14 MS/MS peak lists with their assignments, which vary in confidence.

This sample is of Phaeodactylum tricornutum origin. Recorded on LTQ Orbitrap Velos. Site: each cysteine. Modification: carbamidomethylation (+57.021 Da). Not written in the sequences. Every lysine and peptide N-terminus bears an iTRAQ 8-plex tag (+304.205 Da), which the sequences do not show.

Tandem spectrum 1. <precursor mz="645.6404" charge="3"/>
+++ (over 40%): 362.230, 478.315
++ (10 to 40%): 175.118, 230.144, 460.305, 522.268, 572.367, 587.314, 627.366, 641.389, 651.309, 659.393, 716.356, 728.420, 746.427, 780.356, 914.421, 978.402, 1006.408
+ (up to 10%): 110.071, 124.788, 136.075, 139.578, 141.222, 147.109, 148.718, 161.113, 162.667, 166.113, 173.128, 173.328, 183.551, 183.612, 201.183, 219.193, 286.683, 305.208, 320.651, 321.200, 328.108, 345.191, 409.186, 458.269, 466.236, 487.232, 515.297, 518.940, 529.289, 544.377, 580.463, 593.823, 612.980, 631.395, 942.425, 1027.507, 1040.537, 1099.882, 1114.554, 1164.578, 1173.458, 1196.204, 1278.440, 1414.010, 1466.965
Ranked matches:
1) GPLSSIS[+79.9663]EEEIM[+15.9949]SR, probability 98%
Matched intensity: 46%
Residues the ladder does not order: P2-L3, I6-E8, M12-S13
Fragment assignments: y1 = 175.118, cleaved tag = 305.208, y3-64 = 345.191, b1 = 362.230, y3 = 409.186, y4-64 = 458.269, y4 = 522.268, a3 = 544.377, b3 = 572.367, y5-64 = 587.314, precursor-98^3+ = 612.980, a4 = 631.395, b4-18 = 641.389, y5 = 651.309, b4 = 659.393, y6-64 = 716.356, b5-18 = 728.420, b5 = 746.427, y6 = 780.356, y8-98 = 978.402

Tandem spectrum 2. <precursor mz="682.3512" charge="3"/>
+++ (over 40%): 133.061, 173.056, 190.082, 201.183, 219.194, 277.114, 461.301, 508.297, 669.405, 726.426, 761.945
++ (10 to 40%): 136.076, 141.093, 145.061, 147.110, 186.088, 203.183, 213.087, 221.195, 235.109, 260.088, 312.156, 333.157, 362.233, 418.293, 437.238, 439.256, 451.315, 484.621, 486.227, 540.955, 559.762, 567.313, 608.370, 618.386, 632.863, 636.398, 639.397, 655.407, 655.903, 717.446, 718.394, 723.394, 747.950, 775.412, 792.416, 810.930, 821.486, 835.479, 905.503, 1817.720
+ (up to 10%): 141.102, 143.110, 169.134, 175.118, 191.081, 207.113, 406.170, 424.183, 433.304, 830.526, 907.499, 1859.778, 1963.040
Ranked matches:
1) GVFDS[+79.9663]IKNAFSGN at M+1, probability 99%
Matched intensity: 54%
Residues the ladder does not order: S5-K7
Fragment assignments: y1 = 133.061, internal SG = 145.061, y2-17 = 173.056, internal NA = 186.088, y2 = 190.082, internal FS-28 = 207.113, internal FS = 235.109, y3-17 = 260.088, y3 = 277.114, internal NAF = 333.157, b1 = 362.233, y4-18 = 406.170, y4 = 424.183, a2 = 433.304, b2 = 461.301, b3 = 608.370, internal KNA = 618.386, b7-98^2+ = 669.405, b7^2+ = 718.394, b4 = 723.394, b8-98^2+ = 726.426, b9-98^2+ = 761.945, b8^2+ = 775.412, b5-98 = 792.416, b9^2+ = 810.930, b10-98^2+ = 835.479, b6-98 = 905.503, b12-98^2+ = 907.499

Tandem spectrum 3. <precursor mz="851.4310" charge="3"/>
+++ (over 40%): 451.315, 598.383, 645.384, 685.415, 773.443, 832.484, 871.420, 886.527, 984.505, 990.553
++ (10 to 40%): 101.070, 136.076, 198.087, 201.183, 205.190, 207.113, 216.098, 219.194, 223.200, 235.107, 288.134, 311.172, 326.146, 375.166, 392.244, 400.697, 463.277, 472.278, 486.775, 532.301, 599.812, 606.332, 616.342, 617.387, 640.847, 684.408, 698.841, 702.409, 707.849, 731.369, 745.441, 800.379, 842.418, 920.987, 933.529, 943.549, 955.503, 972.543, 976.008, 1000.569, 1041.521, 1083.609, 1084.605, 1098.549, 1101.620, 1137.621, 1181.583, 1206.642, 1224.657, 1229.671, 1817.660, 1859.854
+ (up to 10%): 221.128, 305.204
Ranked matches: no reliable match

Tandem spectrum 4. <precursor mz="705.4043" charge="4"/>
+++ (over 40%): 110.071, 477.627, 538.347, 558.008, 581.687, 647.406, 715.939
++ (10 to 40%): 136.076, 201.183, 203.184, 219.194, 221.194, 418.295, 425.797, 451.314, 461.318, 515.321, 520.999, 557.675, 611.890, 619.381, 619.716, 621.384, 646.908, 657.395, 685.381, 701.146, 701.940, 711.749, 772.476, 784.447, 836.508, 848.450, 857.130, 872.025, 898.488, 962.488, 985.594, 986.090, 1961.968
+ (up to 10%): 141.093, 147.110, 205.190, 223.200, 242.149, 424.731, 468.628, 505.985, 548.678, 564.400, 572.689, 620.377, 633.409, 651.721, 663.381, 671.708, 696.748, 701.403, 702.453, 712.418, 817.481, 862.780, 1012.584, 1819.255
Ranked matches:
1) IKAPGFAHLQALNYM[+15.9949]SK at M+1, probability 85%
2) IKAPGFAHLQALN[+0.9840]YM[+15.9949]SK, probability 15%
Matched intensity: 72%
Residues the ladder does not order: P4-F6
Fragment assignments, assuming the first: immonium H = 110.071, immonium Y = 136.076, internal LQ = 242.149, b1 = 418.295, y4^2+ = 424.731, b2^2+ = 425.797, y1 = 451.314, b3^2+ = 461.318, b8^3+ = 477.627, b9^3+ = 515.321, y2 = 538.347, b10^3+ = 558.008, b11^3+ = 581.687, b6^2+ = 611.890, b12^3+ = 619.381, b12^3+ M+1 = 619.716, y3-64 = 621.384, b7^2+ = 647.406, b13^3+ = 657.395, y3 = 685.381, b14^3+ = 711.749, b8^2+ = 715.939, b9^2+ = 772.476, y4-64 = 784.447, b10^2+ = 836.508, y4 = 848.450, b11^2+ = 872.025, y5-64 = 898.488, y5 = 962.488, b13^2+ = 985.594, b13^2+ M+1 = 986.090

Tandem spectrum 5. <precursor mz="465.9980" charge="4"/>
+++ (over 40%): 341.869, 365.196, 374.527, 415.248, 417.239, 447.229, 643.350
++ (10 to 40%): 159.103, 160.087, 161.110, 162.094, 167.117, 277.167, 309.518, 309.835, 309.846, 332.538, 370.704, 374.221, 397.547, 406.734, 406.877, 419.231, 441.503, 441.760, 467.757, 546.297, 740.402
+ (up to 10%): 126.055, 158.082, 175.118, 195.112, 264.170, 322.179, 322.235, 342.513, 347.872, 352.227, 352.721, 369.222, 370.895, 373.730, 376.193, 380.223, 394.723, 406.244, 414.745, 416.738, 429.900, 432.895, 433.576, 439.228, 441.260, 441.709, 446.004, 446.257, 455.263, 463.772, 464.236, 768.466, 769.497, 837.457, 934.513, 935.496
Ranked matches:
1) RERT[+79.9663]PPPPVANSR, probability 99%
Matched intensity: 48%
Residues the ladder does not order: R1-R3, N11-S12
Fragment assignments: internal PP-28 = 167.117, y1 = 175.118, internal PP = 195.112, y6^2+ = 322.179, y7^2+ = 370.704, b3^2+ = 373.730, b6^3+ = 374.527, y3 = 376.193, b7^3+ = 406.877, b4-98^2+ = 415.248, y8^2+ = 419.231, b8^3+ = 439.228, precursor-98^4+ = 441.503, precursor-98^4+ M+1 = 441.760, y4 = 447.229, b5-98^2+ = 463.772, b4^2+ = 464.236, y9^2+ = 467.757, y5 = 546.297, y6 = 643.350, y7 = 740.402, y8 = 837.457, y9 = 934.513

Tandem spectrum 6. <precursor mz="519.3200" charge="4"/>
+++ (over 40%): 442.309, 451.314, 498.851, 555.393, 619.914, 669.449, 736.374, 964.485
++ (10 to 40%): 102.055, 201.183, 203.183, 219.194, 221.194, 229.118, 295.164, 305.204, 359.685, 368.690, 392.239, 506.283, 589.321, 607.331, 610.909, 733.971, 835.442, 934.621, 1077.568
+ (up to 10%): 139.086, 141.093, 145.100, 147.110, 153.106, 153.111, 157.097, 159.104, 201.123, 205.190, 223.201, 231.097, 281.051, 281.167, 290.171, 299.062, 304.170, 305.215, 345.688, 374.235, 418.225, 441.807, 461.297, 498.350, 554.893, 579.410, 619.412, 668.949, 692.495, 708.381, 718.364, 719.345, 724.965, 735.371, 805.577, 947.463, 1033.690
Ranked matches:
1) SNTEVELLKK at M+1, probability 99%
Matched intensity: 71%
Residues the ladder does not order: none
Fragment assignments: immonium E = 102.055, internal EV-28 = 201.123, internal EV = 229.118, internal TE = 231.097, cleaved tag = 305.215, b1 = 392.239, y2^2+ = 442.309, y1 = 451.314, y3^2+ = 498.851, b2 = 506.283, y4^2+ = 555.393, b3-18 = 589.321, b3 = 607.331, y5-18^2+ = 610.909, y5^2+ = 619.914, y6^2+ = 669.449, a4 = 708.381, b4-18 = 718.364, b4-17 = 719.345, y7-18^2+ = 724.965, y7^2+ = 733.971, b4 = 736.374, b5 = 835.442, b6-17 = 947.463, b6 = 964.485, b7 = 1077.568

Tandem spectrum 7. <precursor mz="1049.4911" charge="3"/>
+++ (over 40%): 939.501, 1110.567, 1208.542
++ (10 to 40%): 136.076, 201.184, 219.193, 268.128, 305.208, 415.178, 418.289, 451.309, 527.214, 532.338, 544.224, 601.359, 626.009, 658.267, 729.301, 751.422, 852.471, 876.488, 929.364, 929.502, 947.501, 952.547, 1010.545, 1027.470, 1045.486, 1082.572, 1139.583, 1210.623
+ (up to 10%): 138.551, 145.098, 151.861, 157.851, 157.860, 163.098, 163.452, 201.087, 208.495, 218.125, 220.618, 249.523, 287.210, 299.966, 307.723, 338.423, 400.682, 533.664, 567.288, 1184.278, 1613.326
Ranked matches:
1) LNS[+79.9663]STSAYPSTEENAAEASTGNEK, probability 65%
2) LNSS[+79.9663]TSAYPSTEENAAEASTGNEK, probability 25%
3) LNSST[+79.9663]SAYPSTEENAAEASTGNEK, probability 10%
Fragment assignments, assuming the first: immonium Y = 136.076, internal AE = 201.087, cleaved tag = 305.208, internal PSTE = 415.178, b1 = 418.289, y1 = 451.309, b2 = 532.338, internal PSTEE = 544.224, b3-98 = 601.359, internal PSTEEN = 658.267, y4 = 751.422, y5 = 852.471, y6 = 939.501, b7-98 = 947.501, y7 = 1010.545, b7-18 = 1027.470, b7 = 1045.486, b8-98 = 1110.567, y8 = 1139.583, b8 = 1208.542, y9 = 1210.623

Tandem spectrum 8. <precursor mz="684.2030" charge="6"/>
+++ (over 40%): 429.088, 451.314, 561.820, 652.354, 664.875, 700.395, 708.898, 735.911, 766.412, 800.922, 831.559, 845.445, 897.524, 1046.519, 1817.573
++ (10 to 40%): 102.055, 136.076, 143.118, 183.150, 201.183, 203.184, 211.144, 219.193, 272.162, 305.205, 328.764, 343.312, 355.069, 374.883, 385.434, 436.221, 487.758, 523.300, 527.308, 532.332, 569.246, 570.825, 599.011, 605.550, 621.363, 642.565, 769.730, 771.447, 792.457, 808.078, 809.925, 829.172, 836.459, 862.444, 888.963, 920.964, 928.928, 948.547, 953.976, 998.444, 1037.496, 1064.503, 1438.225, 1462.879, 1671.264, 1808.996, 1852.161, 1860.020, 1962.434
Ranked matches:
1) NSDKSYIDSASEEGITPLIAASSEGHPAIVK at M+1, probability 99%
Matched intensity: 60%
Residues the ladder does not order: N1-K4, E12-G14, I15-T16, P17-L18, S23-H26, P27-V30
Fragment assignments: immonium E = 102.055, immonium Y = 136.076, internal PL-28 = 183.150, internal PL = 211.144, internal GIT = 272.162, y1 = 451.314, b4^2+ = 527.308, b5-18^2+ = 561.820, b5^2+ = 570.825, y9^2+ = 621.363, b6^2+ = 652.354, y10^2+ = 664.875, y11^2+ = 700.395, b7^2+ = 708.898, y12^2+ = 735.911, b8^2+ = 766.412, y13^2+ = 792.457, b9-18^2+ = 800.922, b9^2+ = 809.925, y5 = 831.559, b10^2+ = 845.445, b11^2+ = 888.963, y15^2+ = 897.524, b14-18^2+ = 1037.496, b14^2+ = 1046.519

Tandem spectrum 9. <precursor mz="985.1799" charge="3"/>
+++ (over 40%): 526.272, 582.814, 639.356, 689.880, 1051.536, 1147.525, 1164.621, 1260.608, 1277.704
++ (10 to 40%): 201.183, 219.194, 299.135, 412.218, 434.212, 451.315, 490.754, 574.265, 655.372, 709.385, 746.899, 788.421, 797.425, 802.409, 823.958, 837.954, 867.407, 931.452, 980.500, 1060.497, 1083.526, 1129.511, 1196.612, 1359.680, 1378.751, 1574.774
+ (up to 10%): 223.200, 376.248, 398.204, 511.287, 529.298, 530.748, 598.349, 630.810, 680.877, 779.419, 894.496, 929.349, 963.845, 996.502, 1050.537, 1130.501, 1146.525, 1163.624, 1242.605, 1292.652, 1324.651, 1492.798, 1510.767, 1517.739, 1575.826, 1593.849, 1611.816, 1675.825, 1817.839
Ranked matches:
1) ATM[+15.9949]QDLAILTGGTVISEEM[+15.9949]GM[+15.9949]K at M+1, probability 99%
Matched intensity: 59%
Residues the ladder does not order: T2-D5
Fragment assignments: b1 = 376.248, y1 = 451.315, y6^2+ = 530.748, y7^2+ = 574.265, y2 = 598.349, y8^2+ = 630.810, y3 = 655.372, y4 = 802.409, b5 = 867.407, y5 = 931.452, b6 = 980.500, y6-64 = 996.502, b7 = 1051.536, y6 = 1060.497, y7-64 = 1083.526, y7-18 = 1129.511, y7-17 = 1130.501, y7 = 1147.525, b8 = 1164.621, y8-64 = 1196.612, y8-18 = 1242.605, y8 = 1260.608, b9 = 1277.704, y9 = 1359.680, b10 = 1378.751, b12 = 1492.798, y12-64 = 1510.767, y11 = 1517.739, y12 = 1574.774, b13-18 = 1575.826, b13 = 1593.849, y13-64 = 1611.816, y13 = 1675.825

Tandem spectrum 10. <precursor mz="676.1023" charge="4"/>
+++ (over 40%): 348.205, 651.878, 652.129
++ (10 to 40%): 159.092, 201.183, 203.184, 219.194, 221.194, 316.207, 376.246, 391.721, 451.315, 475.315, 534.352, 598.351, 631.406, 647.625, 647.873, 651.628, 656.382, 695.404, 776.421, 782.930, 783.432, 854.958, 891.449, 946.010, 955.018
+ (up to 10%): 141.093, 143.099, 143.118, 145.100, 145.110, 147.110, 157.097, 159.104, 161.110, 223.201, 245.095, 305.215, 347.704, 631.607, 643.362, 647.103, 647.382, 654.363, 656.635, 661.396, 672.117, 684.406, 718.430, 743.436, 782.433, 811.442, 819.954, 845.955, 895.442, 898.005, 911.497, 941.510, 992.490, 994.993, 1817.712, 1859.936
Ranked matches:
1) AVWDDTAS[+79.9663]KGSLSPM[+15.9949]K, probability 85%
2) AVWDDTASKGS[+79.9663]LSPM[+15.9949]K, probability 5%
Matched intensity: 47%
Residues the ladder does not order: A7-L12
Fragment assignments, assuming the first: immonium W = 159.092, internal PM[+15.9949] = 245.095, cleaved tag = 305.215, y3-64^2+ = 316.207, y3^2+ = 348.205, b1 = 376.246, y4^2+ = 391.721, y1 = 451.315, b2 = 475.315, y2-64 = 534.352, y2 = 598.351, y3-64 = 631.406, b3 = 661.396, y3 = 695.404, y4-64 = 718.430, b4 = 776.421, y4 = 782.433, b9-98^2+ = 782.930, b9-98^2+ M+1 = 783.432, b10-98^2+ = 811.442, b11-98^2+ = 854.958, b5 = 891.449, b12-98^2+ = 911.497, b13-98^2+ = 955.018, b6 = 992.490, b13-18^2+ = 994.993

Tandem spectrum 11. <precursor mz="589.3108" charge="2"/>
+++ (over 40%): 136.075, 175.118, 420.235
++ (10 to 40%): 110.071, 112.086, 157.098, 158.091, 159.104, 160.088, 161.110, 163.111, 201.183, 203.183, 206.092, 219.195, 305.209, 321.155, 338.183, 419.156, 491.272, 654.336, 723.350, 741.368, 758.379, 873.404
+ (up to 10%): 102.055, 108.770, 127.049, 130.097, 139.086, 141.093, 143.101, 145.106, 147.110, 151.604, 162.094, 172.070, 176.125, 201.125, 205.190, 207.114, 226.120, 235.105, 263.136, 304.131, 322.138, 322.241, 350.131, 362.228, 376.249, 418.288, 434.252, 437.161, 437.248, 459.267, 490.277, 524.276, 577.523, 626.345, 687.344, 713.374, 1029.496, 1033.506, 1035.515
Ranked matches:
1) DAYSVYR, probability 99%
Matched intensity: 56%
Residues the ladder does not order: none
Fragment assignments: immonium R-17 = 112.086, immonium Y = 136.075, y1-17 = 158.091, y1 = 175.118, y1 M+1 = 176.125, internal AY-28 = 207.114, internal AY = 235.105, internal VY = 263.136, internal AYS-18 = 304.131, cleaved tag = 305.209, y2-17 = 321.155, internal AYS = 322.138, y2 = 338.183, b1 = 420.235, y3 = 437.248, b2 = 491.272, y4 = 524.276, a3 = 626.345, b3 = 654.336, y5 = 687.344, a4 = 713.374, b4-18 = 723.350, b4 = 741.368, y6 = 758.379

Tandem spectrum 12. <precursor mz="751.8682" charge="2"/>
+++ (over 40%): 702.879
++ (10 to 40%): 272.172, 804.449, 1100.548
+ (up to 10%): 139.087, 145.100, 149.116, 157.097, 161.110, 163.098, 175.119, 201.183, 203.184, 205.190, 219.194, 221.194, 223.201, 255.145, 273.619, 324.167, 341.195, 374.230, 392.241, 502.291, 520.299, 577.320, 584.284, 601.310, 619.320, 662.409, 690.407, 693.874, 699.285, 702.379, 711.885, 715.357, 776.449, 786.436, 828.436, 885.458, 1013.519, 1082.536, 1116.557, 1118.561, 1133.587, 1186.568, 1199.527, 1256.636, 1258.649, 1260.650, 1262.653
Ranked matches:
1) SQGLNPYS[+79.9663]PR, probability 99%
Matched intensity: 66%
Residues the ladder does not order: P6-S8
Fragment assignments: y1 = 175.119, y2-17 = 255.145, y2 = 272.172, y3-98 = 341.195, b1 = 392.241, b2-18 = 502.291, b2 = 520.299, b3 = 577.320, y5-98 = 601.310, a4 = 662.409, b4 = 690.407, y5 = 699.285, precursor-98^2+ = 702.879, y6-98 = 715.357, a5 = 776.449, b5-18 = 786.436, b5 = 804.449, y7-98 = 828.436, y8-98 = 885.458, y9-98 = 1013.519, b8-98 = 1133.587

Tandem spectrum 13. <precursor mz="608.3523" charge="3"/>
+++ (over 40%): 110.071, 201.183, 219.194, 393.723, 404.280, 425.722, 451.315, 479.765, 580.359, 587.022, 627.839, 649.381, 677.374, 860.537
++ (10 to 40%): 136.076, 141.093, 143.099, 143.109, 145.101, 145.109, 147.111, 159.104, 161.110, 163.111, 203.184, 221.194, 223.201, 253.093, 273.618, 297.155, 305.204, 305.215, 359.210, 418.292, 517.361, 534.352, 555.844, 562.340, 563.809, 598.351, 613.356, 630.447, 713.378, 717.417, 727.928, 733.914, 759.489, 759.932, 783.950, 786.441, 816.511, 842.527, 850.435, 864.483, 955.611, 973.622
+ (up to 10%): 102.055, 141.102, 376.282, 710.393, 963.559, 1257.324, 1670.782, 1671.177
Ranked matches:
1) VLIETIHDM[+15.9949]K, probability 99%
Matched intensity: 50%
Residues the ladder does not order: none
Fragment assignments: immonium E = 102.055, immonium H = 110.071, cleaved tag = 305.215, a1 = 376.282, y4-64^2+ = 393.723, b1 = 404.280, y4^2+ = 425.722, y1 = 451.315, b2 = 517.361, y2-64 = 534.352, b7^2+ = 555.844, precursor-64^3+ = 587.022, y2 = 598.351, b8^2+ = 613.356, b3 = 630.447, y3-64 = 649.381, y9^2+ = 710.393, y3 = 713.378, b4 = 759.489, y4-64 = 786.441, b5-18 = 842.527, y4 = 850.435, b5 = 860.537, b6-18 = 955.611, b6 = 973.622

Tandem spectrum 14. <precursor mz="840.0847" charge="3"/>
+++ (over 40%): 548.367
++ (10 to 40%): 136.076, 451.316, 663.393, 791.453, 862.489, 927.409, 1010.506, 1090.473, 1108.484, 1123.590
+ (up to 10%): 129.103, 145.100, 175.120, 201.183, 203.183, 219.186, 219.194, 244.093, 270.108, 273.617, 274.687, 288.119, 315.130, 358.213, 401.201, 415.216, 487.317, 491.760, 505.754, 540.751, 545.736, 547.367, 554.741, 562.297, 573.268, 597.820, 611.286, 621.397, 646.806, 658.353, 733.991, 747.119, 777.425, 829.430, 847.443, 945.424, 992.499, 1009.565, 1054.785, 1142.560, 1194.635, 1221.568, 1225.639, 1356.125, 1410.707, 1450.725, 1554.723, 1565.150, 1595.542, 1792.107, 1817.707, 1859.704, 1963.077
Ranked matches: none found